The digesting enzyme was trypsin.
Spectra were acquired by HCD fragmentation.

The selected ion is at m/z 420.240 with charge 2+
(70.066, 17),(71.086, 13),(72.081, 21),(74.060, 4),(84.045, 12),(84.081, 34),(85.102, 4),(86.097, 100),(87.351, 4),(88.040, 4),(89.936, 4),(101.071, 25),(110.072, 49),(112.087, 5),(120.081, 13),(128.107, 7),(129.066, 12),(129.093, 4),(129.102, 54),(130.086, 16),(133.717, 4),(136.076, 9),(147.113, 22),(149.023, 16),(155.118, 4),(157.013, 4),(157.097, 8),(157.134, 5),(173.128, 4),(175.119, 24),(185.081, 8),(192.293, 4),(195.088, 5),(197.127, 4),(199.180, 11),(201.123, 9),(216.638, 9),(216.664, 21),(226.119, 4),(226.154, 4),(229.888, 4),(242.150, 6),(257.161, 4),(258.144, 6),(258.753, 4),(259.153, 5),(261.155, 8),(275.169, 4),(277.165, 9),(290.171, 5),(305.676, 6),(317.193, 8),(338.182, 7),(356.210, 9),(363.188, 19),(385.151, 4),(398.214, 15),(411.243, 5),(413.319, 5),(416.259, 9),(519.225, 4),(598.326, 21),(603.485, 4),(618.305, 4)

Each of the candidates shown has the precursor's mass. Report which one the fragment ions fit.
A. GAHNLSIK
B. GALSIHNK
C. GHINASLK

Candidate B: GALSIHNK.

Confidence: probable
Annotated peaks: 84.081: immonium K-NH3, 86.097: immonium L/I, 101.071: a2, 110.072: immonium H, 129.066: b2, 129.102: y1-H2O, 130.086: y1-NH3, 147.113: y1, 242.150: b3, 261.155: y2, 338.182: b7-H2O^2+, 356.210: y6^2+, 398.214: y3, 598.326: y5